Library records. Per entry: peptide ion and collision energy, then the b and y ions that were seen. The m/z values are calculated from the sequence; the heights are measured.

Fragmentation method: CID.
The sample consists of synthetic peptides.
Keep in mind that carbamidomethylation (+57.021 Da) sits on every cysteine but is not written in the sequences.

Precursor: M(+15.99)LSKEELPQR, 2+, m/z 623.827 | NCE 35
[
175.119 ... 1 "y1"
261.127 ... 28 "b2"
303.152 ... 3 "b5^2"
303.178 ... 3 "y2"
348.159 ... 15 "b3"
386.203 ... 1 "y6^2"
400.230 ... 99 "y3"
424.215 ... 1 "b7^2"
450.251 ... 14 "y7^2"
472.742 ... 1 "b8^2"
476.254 ... 7 "b4"
493.767 ... 56 "y8^2"
513.314 ... 73 "y4"
536.771 ... 3 "b9^2"
550.309 ... 12 "y9^2"
605.296 ... 32 "b5"
642.357 ... 55 "y5"
734.339 ... 31 "b6"
771.400 ... 100 "y6"
847.423 ... 39 "b7"
899.495 ... 42 "y7"
944.476 ... 3 "b8"
986.527 ... 66 "y8"
1072.534 ... 8 "b9"
1099.611 ... 4 "y9"
]

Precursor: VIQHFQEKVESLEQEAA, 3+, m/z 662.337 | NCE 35
[
213.160 ... 1 "b2"
290.135 ... 1 "y3"
313.176 ... 1 "b5^2"
341.218 ... 1 "b3"
377.206 ... 1 "b6^2"
418.193 ... 4 "y4"
441.727 ... 1 "b7^2"
478.277 ... 1 "b4"
505.775 ... 2 "b8^2"
547.236 ... 6 "y5"
552.283 ... 1 "y10^2"
555.309 ... 5 "b9^2"
616.804 ... 1 "y11^2"
619.830 ... 15 "b10^2"
625.346 ... 1 "b5"
680.833 ... 1 "y12^2"
719.888 ... 21 "b12^2"
747.352 ... 6 "y7"
753.404 ... 2 "b6"
754.367 ... 1 "y13^2"
784.409 ... 27 "b13^2"
822.897 ... 1 "y14^2"
848.439 ... 22 "b14^2"
876.395 ... 1 "y8"
882.447 ... 3 "b7"
886.926 ... 2 "y15^2"
912.960 ... 100 "b15^2"
943.468 ... 1 "y16^2"
948.479 ... 46 "b16^2"
975.463 ... 1 "y9"
1010.542 ... 1 "b8"
1103.558 ... 1 "y10"
1109.610 ... 1 "b9"
1232.600 ... 1 "y11"
1238.653 ... 1 "b10"
1325.685 ... 1 "b11"
1438.769 ... 1 "b12"
]

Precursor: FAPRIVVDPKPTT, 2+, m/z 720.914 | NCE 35
[
219.113 ... 1 "b2"
221.113 ... 1 "y2"
316.166 ... 1 "b3"
318.166 ... 14 "y3"
379.208 ... 1 "y7^2"
446.261 ... 1 "y4"
472.267 ... 1 "b4"
485.284 ... 1 "y9^2"
498.287 ... 1 "b9^2"
543.314 ... 61 "y5"
562.335 ... 1 "b10^2"
563.335 ... 1 "y10^2"
585.351 ... 1 "b5"
610.861 ... 1 "b11^2"
611.861 ... 1 "y11^2"
647.380 ... 2 "y12^2"
658.341 ... 1 "y6"
661.385 ... 8 "b12^2"
684.419 ... 1 "b6"
757.409 ... 1 "y7"
783.488 ... 4 "b7"
856.477 ... 1 "y8"
898.515 ... 100 "b8"
969.562 ... 1 "y9"
995.567 ... 1 "b9"
1123.662 ... 9 "b10"
1125.663 ... 1 "y10"
1220.715 ... 1 "b11"
1222.715 ... 1 "y11"
]

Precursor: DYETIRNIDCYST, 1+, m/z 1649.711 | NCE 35
[
509.188 ... 1 "b4"
530.192 ... 1 "y4"
622.272 ... 1 "b5"
645.218 ... 1 "y5"
758.303 ... 1 "y6"
778.373 ... 4 "b6"
872.345 ... 1 "y7"
892.416 ... 3 "b7"
1005.500 ... 29 "b8"
1028.447 ... 1 "y8"
1120.527 ... 100 "b9"
1141.531 ... 3 "y9"
1242.578 ... 14 "y10"
1280.558 ... 2 "b10"
1371.621 ... 2 "y11"
1443.621 ... 3 "b11"
1530.653 ... 5 "b12"
1534.684 ... 84 "y12"
]

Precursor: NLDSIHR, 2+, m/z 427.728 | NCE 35
[
175.119 ... 8 "y1"
228.134 ... 24 "b2"
256.651 ... 1 "y4^2"
312.178 ... 10 "y2"
314.164 ... 6 "y5^2"
343.161 ... 6 "b3"
370.706 ... 13 "y6^2"
430.193 ... 1 "b4"
512.294 ... 24 "y4"
543.277 ... 1 "b5"
627.321 ... 100 "y5"
680.336 ... 7 "b6"
740.405 ... 1 "y6"
]

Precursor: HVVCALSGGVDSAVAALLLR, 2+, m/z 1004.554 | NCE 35
[
288.203 ... 1 "y2"
336.203 ... 4 "b3"
401.287 ... 7 "y3"
496.234 ... 7 "b4"
514.371 ... 9 "y4"
548.266 ... 1 "b11^2"
564.343 ... 1 "y11^2"
567.271 ... 15 "b5"
585.408 ... 13 "y5"
621.364 ... 1 "y13^2"
627.301 ... 2 "b13^2"
656.445 ... 24 "y6"
676.835 ... 2 "b14^2"
680.355 ... 40 "b6"
712.354 ... 1 "b15^2"
721.422 ... 4 "y15^2"
747.872 ... 2 "b16^2"
755.514 ... 12 "y7"
767.387 ... 28 "b7"
804.414 ... 29 "b17^2"
824.408 ... 18 "b8"
826.551 ... 12 "y8"
860.956 ... 5 "b18^2"
881.430 ... 18 "b9"
886.490 ... 4 "y18^2"
913.583 ... 42 "y9"
917.498 ... 6 "b19^2"
980.498 ... 28 "b10"
1028.610 ... 35 "y10"
1095.525 ... 22 "b11"
1127.678 ... 20 "y11"
1182.557 ... 11 "b12"
1184.700 ... 38 "y12"
1241.721 ... 82 "y13"
1253.594 ... 11 "b13"
1328.753 ... 100 "y14"
1352.663 ... 16 "b14"
1423.700 ... 9 "b15"
1441.837 ... 35 "y15"
1494.737 ... 10 "b16"
1512.874 ... 18 "y16"
1607.821 ... 10 "b17"
1672.905 ... 23 "y17"
1720.905 ... 5 "b18"
1771.974 ... 46 "y18"
1833.989 ... 6 "b19"
1871.042 ... 2 "y19"
]